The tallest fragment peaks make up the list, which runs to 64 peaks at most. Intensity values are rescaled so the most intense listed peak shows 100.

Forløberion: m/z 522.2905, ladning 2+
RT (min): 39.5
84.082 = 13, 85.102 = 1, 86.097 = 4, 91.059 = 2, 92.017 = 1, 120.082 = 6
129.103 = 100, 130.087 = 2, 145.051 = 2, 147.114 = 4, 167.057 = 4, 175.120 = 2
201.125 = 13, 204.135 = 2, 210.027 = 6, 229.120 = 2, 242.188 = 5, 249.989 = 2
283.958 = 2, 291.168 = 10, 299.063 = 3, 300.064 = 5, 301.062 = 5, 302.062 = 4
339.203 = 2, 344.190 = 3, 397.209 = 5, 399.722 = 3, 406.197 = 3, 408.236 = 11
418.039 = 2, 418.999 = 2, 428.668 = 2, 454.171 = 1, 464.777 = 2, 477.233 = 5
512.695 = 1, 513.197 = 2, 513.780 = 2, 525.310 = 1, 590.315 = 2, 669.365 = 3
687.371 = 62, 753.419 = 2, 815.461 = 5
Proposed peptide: DLKPLADSGK (99%)
Precursor error: +0.5 ppm
Backbone bonds with an ion: 9 of 9
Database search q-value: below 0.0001
Peak assignments:
y1 +K	147.114
y2 +G	204.135
y3 +S	291.168
y4 +D	406.197
y5 +A	477.233
y6 +L	590.315
y7 +P	687.371
y7++	344.190
y8 +K	815.461
y8++	408.236
y9++ +L	464.777
b2 +DL	229.120
b7	753.419
y1-H2O	129.103
y1-NH3	130.087
y7-H2O	669.365
y8-NH3++	399.722
b3-H2O	339.203
a2	201.125
precursor-NH3++	513.780
internal LK	242.188
internal PLAD	397.209
Imm-K-NH3	84.082
Imm-L/I	86.097

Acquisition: Protease used: trypsin. Spectra were acquired on Q Exactive.